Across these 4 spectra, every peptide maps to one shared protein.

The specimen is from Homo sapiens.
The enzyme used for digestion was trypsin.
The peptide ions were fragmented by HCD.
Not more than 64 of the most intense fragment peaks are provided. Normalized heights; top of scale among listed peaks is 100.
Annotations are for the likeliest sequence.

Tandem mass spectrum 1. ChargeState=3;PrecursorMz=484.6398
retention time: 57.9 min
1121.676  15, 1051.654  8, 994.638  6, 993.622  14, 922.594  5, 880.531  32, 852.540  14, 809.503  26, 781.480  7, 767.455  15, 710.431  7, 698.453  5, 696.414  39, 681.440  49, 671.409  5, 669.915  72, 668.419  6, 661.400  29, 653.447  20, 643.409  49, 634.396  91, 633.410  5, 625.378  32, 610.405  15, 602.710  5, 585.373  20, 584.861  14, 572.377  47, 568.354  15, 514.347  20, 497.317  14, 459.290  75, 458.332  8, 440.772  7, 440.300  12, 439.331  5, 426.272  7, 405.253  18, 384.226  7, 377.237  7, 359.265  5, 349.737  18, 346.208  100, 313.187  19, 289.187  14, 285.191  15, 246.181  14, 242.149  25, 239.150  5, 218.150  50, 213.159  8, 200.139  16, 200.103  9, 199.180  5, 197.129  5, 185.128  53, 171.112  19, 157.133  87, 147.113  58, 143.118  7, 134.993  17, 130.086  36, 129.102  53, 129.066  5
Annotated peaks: 129.07 int GA, 129.10 y1-H2O, 130.09 y1-NH3, 143.12 int AV-CO, 147.11 y1, 157.13 a2, 171.11 int AV, 185.13 b2, 200.10 int AQ, 200.14 y2-H2O, 218.15 y2, 242.15 int LGA, 289.19 y3, 313.19 int QAL, 346.21 y4, 384.23 int AQAL, 405.25 b8 2+, 426.27 int QALL, 440.30 b4, 440.77 b9 2+, 459.29 y5, 497.32 b10 2+, 572.38 y6, 584.86 y12 2+, 610.41 b6, 634.40 y13 2+, 643.41 y7, 653.45 a7, 661.40 y14-NH3 2+, 669.92 y14 2+, 681.44 b7, 809.50 b8, 852.54 a9, 880.53 b9, 993.62 b10
Call: LAVRLGAQALLGAAK
Confidence in the match: 99%
Other possibilities: none close

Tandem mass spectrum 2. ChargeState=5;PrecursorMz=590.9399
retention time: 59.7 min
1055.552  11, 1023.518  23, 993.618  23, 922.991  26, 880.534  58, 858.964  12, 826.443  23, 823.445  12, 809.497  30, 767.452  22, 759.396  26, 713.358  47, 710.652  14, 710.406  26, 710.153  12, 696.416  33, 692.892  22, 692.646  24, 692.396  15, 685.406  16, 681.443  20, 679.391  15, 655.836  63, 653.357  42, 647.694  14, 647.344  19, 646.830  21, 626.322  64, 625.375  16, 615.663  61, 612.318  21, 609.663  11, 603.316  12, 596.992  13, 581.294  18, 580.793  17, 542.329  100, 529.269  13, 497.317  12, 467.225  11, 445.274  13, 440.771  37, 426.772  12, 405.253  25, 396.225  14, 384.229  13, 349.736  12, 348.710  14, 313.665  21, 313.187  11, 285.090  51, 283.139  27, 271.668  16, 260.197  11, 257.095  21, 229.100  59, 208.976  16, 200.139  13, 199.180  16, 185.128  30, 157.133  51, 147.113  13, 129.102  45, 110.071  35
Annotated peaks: 110.07 immonium H, 129.10 y1-H2O, 147.11 y1, 157.13 a2, 185.13 b2, 200.14 int AK, 260.20 y2, 271.67 y5 2+, 283.14 int PGQ, 313.19 int QAL, 396.23 int PGQL, 405.25 b8 2+, 440.77 b9 2+, 445.27 y4, 467.23 int LHSE, 497.32 b10 2+, 542.33 y5, 580.79 y10 2+, 581.29 y10 2+ isotope, 615.66 y17 3+, 653.36 y18 3+, 679.39 y6, 681.44 b7, 759.40 y13 2+, 809.50 b8, 823.45 y14 2+, 858.96 y15 2+, 880.53 b9, 922.99 y17 2+, 993.62 b10, 1023.52 y9
Call: LAVRLGAQALLGAAKMLLHSEQHPGQLK
Confidence in the match: 99%
Other possibilities: none close

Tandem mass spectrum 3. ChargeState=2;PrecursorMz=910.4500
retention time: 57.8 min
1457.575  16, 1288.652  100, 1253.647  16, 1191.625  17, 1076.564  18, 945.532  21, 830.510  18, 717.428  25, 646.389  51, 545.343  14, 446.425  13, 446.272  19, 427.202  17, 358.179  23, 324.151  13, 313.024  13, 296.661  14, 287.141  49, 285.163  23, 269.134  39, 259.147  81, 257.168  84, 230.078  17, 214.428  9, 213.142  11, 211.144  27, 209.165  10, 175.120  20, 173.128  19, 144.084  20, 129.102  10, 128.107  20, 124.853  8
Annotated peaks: 128.11 a1, 175.12 y1, 259.15 a2, 269.13 b2-H2O, 287.14 b2, 358.18 b3, 427.20 b4-H2O, 446.27 y4, 545.34 y5, 646.39 y6, 717.43 y7, 830.51 y8, 945.53 y9, 1076.56 y10, 1191.63 y11, 1288.65 y12
Call: (+42.01)-IMASSPDMDLATVSALR
Confidence in the match: 99%
Other possibilities: none close

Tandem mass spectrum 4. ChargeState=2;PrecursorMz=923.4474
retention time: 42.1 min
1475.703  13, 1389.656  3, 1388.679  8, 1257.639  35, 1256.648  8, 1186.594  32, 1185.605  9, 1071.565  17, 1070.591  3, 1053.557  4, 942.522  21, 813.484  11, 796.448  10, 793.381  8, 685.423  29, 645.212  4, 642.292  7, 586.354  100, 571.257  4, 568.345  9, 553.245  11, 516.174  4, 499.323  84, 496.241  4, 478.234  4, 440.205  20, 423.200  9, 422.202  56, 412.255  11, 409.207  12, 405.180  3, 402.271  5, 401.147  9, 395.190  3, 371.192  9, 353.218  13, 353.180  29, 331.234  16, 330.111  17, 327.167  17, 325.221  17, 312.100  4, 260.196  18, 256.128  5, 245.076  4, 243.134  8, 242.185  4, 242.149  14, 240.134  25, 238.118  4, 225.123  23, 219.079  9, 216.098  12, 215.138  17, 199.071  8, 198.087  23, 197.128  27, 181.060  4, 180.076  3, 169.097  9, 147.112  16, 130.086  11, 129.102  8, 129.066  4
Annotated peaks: 129.10 y1-H2O, 130.09 y1-NH3, 147.11 y1, 169.10 int PA, 198.09 int QS-H2O, 215.14 a2, 216.10 int QS, 219.08 int SM, 225.12 b2-H2O, 238.12 int SPA-H2O, 240.13 int PAA, 242.15 int LQ, 242.19 y2-H2O, 243.13 b2, 245.08 int DQ(+0.98), 256.13 int SPA, 260.20 y2, 327.17 int SPAA, 331.23 y3, 353.18 b3-H2O, 353.22 int PAAI, 371.19 b3, 402.27 y4, 499.32 y5, 568.35 y6-H2O, 571.26 b5-H2O, 586.35 y6, 642.29 b6-H2O, 685.42 y7, 793.38 y15-H2O 2+, 796.45 y8-NH3, 813.48 y8, 942.52 y9, 1053.56 y10-H2O, 1071.57 y10, 1186.59 y11, 1257.64 y12, 1388.68 y13, 1475.70 y14
Call: ELQSMADQ(+0.98)EQVSPAAIK
Confidence in the match: 99%
Other possibilities: none close

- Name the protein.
  Pyrroline-5-carboxylate reductase 1, mitochondrial (PYCR1, P32322).

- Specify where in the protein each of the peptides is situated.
  IMASSPDMDLATVSALR (30-46), LAVRLGAQALLGAAK (201-215), LAVRLGAQALLGAAKMLLHSEQHPGQLK (201-228), ELQSMADQEQVSPAAIK (267-283).

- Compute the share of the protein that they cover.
  62 of 319 residues, which is 19%.